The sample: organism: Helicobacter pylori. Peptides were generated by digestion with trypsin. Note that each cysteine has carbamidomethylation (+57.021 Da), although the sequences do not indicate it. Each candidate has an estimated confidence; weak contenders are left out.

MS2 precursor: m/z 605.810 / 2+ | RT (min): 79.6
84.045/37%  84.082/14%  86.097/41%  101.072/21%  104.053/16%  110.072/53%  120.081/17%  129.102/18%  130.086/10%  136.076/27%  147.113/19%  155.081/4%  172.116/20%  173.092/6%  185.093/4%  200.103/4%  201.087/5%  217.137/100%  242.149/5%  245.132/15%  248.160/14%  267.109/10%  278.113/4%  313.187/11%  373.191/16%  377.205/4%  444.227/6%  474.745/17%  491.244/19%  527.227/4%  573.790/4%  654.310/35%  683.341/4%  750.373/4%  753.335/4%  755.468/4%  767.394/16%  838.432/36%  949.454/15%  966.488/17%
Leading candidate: MLQAIYNETK
Estimated probability: 0.99
Other candidates: none close
Mods: none
Calculated monoisotopic mass: 1209.6064 Da
Share of listed intensity explained: 79%
Bonds covered: 8 of 9
Source protein: Ribosome-recycling factor (frr, P56398)
Position in protein: 1-10
Organism: Helicobacter pylori
Precursor neutral mass: 1209.605 Da
Residues whose order the peaks leave open: M1-L2
Ion assignments:
84.045/37%[imm E-H2O]  84.082/14%[imm K-NH3]  86.097/41%[imm L/I]  101.072/21%[imm Q]  104.053/16%[imm M]  110.072/53%[?]  120.081/17%[?]  129.102/18%[y1-H2O]  130.086/10%[y1-NH3]  136.076/27%[imm Y]  147.113/19%[y1]  155.081/4%[?]  172.116/20%[?]  173.092/6%[?]  185.093/4%[?]  200.103/4%[internal-QA]  201.087/5%[?]  217.137/100%[a2]  242.149/5%[internal-LQ]  245.132/15%[b2]  248.160/14%[y2]  267.109/10%[?]  278.113/4%[internal-YN]  313.187/11%[internal-LQA]  373.191/16%[b3]  377.205/4%[y3]  444.227/6%[b4]  474.745/17%[y8-H2O 2+]  491.244/19%[y4]  527.227/4%[?]  573.790/4%[?]  654.310/35%[y5]  683.341/4%[?]  750.373/4%[y6-NH3]  753.335/4%[?]  755.468/4%[?]  767.394/16%[y6]  838.432/36%[y7]  949.454/15%[y8-NH3]  966.488/17%[y8]